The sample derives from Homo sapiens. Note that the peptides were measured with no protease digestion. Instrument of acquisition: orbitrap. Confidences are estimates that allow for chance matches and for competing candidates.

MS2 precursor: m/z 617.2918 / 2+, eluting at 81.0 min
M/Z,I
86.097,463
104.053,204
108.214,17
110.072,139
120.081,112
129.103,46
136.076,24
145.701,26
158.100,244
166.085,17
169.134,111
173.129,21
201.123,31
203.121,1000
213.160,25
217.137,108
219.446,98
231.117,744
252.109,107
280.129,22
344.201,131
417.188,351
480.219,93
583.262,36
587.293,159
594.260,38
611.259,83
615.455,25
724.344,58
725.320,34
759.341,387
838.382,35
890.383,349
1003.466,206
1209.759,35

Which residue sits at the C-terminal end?
F, phenylalanine.

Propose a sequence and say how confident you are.
* MVIMGDGLHNF, 85%
* MVIMGDGIHNF, 10%

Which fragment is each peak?
y1 at 166.085; y2 at 280.129; y3 at 417.188; y5 at 587.293; y7 at 759.341; y8 at 890.383; y9 at 1003.466; b2 at 231.117; b3 at 344.201; a2 at 203.121; int. VI at 213.160; int. HN at 252.109; L/I immonium at 86.097; M immonium at 104.053; H immonium at 110.072; F immonium at 120.081

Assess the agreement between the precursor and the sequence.
Referenced to the computed m/z of 617.2914, the error is +0.7 ppm.

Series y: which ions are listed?
y1, y2, y3, y5, y7, y8 and y9.

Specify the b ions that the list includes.
b2 and b3.